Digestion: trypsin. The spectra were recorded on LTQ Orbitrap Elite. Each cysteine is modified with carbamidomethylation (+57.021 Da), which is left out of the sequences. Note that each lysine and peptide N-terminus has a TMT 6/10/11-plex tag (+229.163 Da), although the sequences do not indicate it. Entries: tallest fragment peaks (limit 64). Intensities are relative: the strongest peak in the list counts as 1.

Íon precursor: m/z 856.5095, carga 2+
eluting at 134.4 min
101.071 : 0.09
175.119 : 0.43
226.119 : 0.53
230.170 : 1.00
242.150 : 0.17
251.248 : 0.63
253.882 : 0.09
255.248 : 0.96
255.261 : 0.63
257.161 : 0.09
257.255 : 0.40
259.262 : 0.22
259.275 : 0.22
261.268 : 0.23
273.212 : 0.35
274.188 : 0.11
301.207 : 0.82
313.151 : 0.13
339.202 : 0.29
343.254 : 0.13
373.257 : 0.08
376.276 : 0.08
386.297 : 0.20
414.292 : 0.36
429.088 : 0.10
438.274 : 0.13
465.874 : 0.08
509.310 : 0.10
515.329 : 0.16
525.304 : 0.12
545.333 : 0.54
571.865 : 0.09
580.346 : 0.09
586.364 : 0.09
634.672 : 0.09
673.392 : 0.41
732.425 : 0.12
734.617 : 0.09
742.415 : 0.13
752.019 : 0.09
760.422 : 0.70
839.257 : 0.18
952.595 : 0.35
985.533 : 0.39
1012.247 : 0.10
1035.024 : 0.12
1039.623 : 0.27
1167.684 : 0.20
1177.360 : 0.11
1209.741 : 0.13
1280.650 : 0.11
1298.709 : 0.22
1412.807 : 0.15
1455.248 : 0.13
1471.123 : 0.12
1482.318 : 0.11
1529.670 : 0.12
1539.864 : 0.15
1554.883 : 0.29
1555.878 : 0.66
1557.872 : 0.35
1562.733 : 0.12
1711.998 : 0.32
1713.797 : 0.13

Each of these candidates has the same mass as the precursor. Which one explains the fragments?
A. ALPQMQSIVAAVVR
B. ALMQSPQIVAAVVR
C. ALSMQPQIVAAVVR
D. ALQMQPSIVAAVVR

B, which is ALMQSPQIVAAVVR.

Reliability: 99%
Annotation: 230.170: intact tag | 301.207: b(1) | 760.422: b(5) | 545.333: b(3) | 175.119: y(1) | 673.392: b(4) | 985.533: b(7) | 414.292: b(2) | 273.212: a(1) | 952.595: y(9) | 1711.998: p | 339.202: PQI internal | 1039.623: y(10) | 1167.684: y(11) | 386.297: a(2) | 242.150: VAA internal | 515.329: y(5) | 742.415: b(5)-H2O | 313.151: QSP internal | 438.274: PQIV internal | 732.425: a(5) | 274.188: y(2) | 509.310: PQIVA internal | 101.071: immonium Q | 257.161: y(2)-NH3 | 580.346: PQIVAA internal | 373.257: y(3)